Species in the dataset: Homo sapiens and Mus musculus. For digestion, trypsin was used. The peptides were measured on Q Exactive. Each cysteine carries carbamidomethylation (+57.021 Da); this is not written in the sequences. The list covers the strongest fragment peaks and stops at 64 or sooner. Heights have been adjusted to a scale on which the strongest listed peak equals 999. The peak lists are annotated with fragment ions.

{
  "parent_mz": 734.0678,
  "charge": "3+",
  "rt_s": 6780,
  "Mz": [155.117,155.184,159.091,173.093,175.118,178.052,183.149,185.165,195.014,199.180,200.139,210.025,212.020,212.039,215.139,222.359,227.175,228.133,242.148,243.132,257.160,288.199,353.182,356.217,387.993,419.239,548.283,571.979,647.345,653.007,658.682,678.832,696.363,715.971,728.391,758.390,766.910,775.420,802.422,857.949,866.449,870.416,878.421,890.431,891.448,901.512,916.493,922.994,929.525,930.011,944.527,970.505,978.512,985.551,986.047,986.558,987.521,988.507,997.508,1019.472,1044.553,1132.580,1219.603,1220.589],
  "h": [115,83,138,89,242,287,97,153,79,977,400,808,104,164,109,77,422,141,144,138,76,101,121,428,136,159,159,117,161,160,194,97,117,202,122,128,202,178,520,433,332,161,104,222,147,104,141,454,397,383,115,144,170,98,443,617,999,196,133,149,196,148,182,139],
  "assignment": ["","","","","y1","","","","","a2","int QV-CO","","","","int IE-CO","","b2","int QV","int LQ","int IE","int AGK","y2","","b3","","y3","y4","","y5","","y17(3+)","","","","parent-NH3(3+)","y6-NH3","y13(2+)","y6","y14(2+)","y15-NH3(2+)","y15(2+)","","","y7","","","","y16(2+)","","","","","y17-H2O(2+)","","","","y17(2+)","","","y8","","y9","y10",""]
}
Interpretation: LIELQAGKKSLEDQVEMLR 90%
Precursor mass error: -5.3 ppm
Intensity explained: 55%
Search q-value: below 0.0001
From protein: Glucosidase 2 subunit beta (PRKCSH, P14314)
Protein positions: 159-177
Stretches of unproven order: G7-K9